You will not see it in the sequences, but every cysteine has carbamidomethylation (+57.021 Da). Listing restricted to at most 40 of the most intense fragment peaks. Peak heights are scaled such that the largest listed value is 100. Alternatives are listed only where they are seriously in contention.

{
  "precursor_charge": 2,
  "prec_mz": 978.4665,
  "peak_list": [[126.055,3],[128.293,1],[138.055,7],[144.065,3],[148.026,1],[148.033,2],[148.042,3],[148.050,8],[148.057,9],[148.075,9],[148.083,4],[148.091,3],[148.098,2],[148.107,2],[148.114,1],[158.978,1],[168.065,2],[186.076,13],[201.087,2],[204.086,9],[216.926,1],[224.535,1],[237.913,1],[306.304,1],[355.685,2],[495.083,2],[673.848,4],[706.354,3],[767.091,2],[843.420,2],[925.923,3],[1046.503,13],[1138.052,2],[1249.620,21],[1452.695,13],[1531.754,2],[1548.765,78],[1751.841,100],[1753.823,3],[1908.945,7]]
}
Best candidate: FEMTEQEKQSITDELK [weak, 60%]; else other [weak, 40%]
Precursor neutral mass: 1954.918 Da
Assignments:
b12	1452.695
y13-NH3	1531.754
y13	1548.765

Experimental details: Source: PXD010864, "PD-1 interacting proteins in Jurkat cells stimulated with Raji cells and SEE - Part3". Species of origin: Homo sapiens. Enzyme used for proteolysis: trypsin. Mass spectrometer: Orbitrap Fusion Lumos. Peaks come from MaxQuant's processed lists, in which most multiply charged fragments are given as 1+.